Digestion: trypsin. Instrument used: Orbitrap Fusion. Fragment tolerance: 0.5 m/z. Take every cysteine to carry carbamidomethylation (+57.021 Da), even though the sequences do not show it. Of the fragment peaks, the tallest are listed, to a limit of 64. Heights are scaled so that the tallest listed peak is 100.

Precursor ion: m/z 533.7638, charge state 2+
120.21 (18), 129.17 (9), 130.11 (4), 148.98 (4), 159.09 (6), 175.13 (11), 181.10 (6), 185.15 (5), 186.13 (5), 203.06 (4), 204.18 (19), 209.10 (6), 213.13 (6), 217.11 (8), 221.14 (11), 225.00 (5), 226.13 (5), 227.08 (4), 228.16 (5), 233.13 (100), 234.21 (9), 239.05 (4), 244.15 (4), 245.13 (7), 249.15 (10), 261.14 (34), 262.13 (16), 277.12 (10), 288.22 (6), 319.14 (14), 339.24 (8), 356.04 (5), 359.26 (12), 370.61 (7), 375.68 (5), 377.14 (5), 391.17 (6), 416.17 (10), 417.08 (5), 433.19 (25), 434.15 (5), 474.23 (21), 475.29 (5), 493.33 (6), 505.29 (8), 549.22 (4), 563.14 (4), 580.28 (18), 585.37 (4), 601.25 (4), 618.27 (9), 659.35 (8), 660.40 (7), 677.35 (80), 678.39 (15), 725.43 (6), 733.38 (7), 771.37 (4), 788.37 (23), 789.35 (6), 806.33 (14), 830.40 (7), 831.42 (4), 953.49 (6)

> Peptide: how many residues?
It has 9 residues.

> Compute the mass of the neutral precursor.
Take the m/z, subtract 1.00728, multiply what remains by 2, and you get 1065.513 Da.

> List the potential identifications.
LFEPFNDGK
How sure: 99%
Could also be: none in contention

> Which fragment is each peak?
imm(F) (120.21), y1-H2O (129.17), y2 (204.18), y4++ (217.11), a2 (233.13), b2 (261.14), y3 (319.14), y6++ (339.24), y4-NH3 (416.17), y4 (433.19), y4 isotope (434.15), y5-NH3 (563.14), y5 (580.28), y6-H2O (659.35), y6 (677.35), y6 isotope (678.39), y7-H2O (788.37), y7 (806.33), y8 (953.49)

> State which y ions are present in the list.
y2, y3, y4, y5, y6, y7 and y8.

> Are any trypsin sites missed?
No missed cleavages.

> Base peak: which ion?
m/z 233.13 is due to a2, that is, the first 2 residues (LF), charge 1+, minus CO.

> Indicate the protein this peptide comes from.
Aminotransferase class III (MSMEI_1623, I7F950), residues 313 to 321 (shared; other genes: 1).